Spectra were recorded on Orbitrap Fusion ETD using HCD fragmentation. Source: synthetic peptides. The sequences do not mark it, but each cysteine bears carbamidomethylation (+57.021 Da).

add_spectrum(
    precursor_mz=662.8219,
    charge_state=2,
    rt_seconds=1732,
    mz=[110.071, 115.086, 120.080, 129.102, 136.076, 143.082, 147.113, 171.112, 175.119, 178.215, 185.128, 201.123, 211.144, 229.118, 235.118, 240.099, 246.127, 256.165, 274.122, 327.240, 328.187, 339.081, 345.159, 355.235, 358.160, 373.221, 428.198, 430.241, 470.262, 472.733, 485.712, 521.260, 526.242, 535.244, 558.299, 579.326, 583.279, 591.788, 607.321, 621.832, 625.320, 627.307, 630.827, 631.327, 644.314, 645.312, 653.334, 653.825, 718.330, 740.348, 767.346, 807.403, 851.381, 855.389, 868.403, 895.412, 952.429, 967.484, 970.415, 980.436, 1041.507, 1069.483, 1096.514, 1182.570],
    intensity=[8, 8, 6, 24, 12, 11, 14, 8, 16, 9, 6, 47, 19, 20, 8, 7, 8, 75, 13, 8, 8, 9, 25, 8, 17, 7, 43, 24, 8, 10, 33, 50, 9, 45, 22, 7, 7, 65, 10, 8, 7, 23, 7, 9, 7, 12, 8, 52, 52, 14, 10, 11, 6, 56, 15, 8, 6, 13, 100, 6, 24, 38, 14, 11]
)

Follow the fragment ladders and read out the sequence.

The neutral mass is 1323.629 Da for the 2+ precursor at m/z 662.8219.

Series: y; read from: C-terminus; start: water plus a proton (19.018):
y1 175.119: +156.101 = R
y3 373.221: +198.102 = a gap that could be P + T
y4 430.241: +57.020 = G
y5 558.299: +128.058 = Q
y6 718.330: +160.031 = C(+57.02)
y7 855.389: +137.059 = H
y8 970.415: +115.026 = D
y9 1069.483: +99.068 = V
y10 1182.570: +113.087 = L/I
MH+ exceeds the last y ion by 142.07, corresponding to a gap consistent with A + A

b fragments, read from the N-terminus, starting with one proton (1.007):
b2 143.082: +142.075 = a gap consistent with A + A
b3 256.165: +113.083 = L/I
b4 355.235: +99.070 = V
b5 470.262: +115.027 = D
b6 607.321: +137.059 = H
b7 767.346: +160.025 = C(+57.02)
b8 895.412: +128.066 = Q
b9 952.429: +57.017 = G
MH+ - H2O - last b ion: 354.20 = a gap, not read here

Partial sequence: <gap 142.075>LVDHCQG<gap 198.102>R. L stands for leucine or isoleucine, which have the same mass.

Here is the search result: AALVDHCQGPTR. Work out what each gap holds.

142.075 = AA (calculated 142.074)
198.102 = PT (calculated 198.100)
Its calculated mass is 1323.635 Da, and the precursor gives 1323.629.

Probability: 0.90
Ion assignments: immonium H (110.071); a2 (115.086); b2 (143.082); y1 (175.119); internal AL (185.128); b3 (256.165); a4 (327.240); internal LVD (328.187); b4 (355.235); y3 (373.221); y7(2+) (428.198); y4 (430.241); b5 (470.262); y8(2+) (485.712); y9-H2O(2+) (526.242); y9(2+) (535.244); y5 (558.299); a6 (579.326); y10-NH3(2+) (583.279); y10(2+) (591.788); b6 (607.321); y11(2+) (627.307); prec-H2O(2+) (653.825); y6 (718.330); b7 (767.346); y7 (855.389); b8 (895.412); b9 (952.429); y8 (970.415); y9 (1069.483); y10 (1182.570)